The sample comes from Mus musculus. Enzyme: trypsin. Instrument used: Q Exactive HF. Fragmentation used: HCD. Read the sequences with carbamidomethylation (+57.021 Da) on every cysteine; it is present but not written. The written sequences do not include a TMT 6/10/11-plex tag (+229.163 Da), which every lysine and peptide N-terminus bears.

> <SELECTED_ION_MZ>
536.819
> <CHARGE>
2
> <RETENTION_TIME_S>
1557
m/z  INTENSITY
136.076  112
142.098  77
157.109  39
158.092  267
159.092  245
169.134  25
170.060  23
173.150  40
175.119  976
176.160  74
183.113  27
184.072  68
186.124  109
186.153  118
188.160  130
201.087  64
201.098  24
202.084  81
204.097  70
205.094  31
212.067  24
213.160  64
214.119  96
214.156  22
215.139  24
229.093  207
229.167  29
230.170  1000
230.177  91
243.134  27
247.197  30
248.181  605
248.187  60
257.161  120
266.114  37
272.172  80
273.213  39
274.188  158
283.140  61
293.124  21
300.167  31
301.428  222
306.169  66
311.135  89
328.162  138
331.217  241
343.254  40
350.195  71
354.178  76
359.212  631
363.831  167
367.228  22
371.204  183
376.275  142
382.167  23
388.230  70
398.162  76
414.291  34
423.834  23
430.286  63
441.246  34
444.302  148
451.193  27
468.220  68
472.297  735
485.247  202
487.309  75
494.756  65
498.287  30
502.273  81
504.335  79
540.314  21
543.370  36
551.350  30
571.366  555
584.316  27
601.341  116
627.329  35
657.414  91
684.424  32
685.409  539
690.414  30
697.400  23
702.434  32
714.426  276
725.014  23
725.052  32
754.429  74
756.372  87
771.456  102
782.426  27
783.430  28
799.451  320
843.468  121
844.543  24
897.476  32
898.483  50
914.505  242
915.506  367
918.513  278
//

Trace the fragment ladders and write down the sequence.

For the precursor at m/z 536.819 in charge state 2+, the neutral mass is 1071.623 Da.

y-ion series, C-terminus onward, starting at 19.018 (water plus a proton):
y1 175.119: +156.101 = R
y2 274.188: +99.069 = V
y3 388.230: +114.042 = N
y4 502.273: +114.043 = N
y5 601.341: +99.068 = V
y6 714.426: +113.085 = L/I
Last y -> MH+ (whole peptide): 358.20 = E with the terminal +229.16

From the N-terminus, the b series, with one proton (1.007) as its origin:
b1 359.212: +358.205 = E with the terminal +229.16
b2 472.297: +113.085 = L/I
b3 571.366: +99.069 = V
b4 685.409: +114.043 = N
b5 799.451: +114.042 = N
Whole peptide (MH+, less water) minus the last b ion: 255.17 = maybe R + V; order not shown

Match = EIVNNVR, mass (calc.) = 1071.624 Da. The steps do not tell L from I, so the letters chosen there are not shown by the ladders.

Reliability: 99%
Fragment ions:
157.11  y1-H2O
158.09  y1-NH3
175.12  y1
186.12  int VN-CO
201.10  int NN-CO
213.16  int IV
214.12  int VN
229.09  int NN
230.17  whole tag
257.16  y2-NH3
274.19  y2
328.16  int VNN
331.22  a1
359.21  b1
371.20  y3-NH3
388.23  y3
441.25  int IVNN
444.30  a2
472.30  b2
485.25  y4-NH3
502.27  y4
543.37  a3
571.37  b3
584.32  y5-NH3
601.34  y5
657.41  a4
685.41  b4
697.40  y6-NH3
714.43  y6
771.46  a5
782.43  b5-NH3
799.45  b5